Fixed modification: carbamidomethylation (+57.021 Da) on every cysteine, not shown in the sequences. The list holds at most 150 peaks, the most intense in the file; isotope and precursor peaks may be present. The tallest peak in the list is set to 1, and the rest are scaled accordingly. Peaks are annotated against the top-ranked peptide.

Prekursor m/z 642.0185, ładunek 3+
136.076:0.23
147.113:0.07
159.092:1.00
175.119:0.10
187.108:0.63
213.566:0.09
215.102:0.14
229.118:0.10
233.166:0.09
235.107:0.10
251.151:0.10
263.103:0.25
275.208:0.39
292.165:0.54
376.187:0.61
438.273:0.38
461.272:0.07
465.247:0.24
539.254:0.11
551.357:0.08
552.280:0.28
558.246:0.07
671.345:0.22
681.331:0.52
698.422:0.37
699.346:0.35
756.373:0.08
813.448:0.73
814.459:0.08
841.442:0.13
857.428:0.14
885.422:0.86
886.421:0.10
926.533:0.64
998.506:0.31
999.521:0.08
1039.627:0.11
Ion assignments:
147.113	y1+ +K
275.208	y2+ +K
438.273	y3+ +Y
551.357	y4+ +L
698.422	y5+ +F
813.448	y6+ +D
926.533	y7+ +I
1039.627	y8+ +I
215.102	b2+ +DV
465.247	b4+ +IH
552.280	b5+ +S
699.346	b6+ +F
885.422	b7+ +W
998.506	b8+ +I
681.331	b6-H2O+
187.108	a2+
857.428	a7+
229.118	internal ID
235.107	internal SF
251.151	internal IH
263.103	internal DF
292.165	internal YK
376.187	internal IDF
539.254	internal DFLY
558.246	internal HSFW
136.076	imm Y
159.092	imm W
886.421	b7+ iso1
Rank 1: DVIHSFWIIDFLYKK, 99%
Theoretical neutral mass: 1923.0295 Da
Error: +2.2 ppm
Bonds covered: 12 of 14
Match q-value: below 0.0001
Measured neutral mass: 1923.034 Da
Order taken from the database: D1-V2, I3-H4

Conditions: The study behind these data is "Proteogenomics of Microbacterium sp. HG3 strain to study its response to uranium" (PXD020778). Sample from Microbacterium sp. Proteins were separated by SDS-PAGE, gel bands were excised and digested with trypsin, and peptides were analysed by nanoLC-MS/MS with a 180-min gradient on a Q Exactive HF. Conditions of this sample: strain: HG3. The peptides result from digestion with trypsin. The instrument was Q Exactive HF.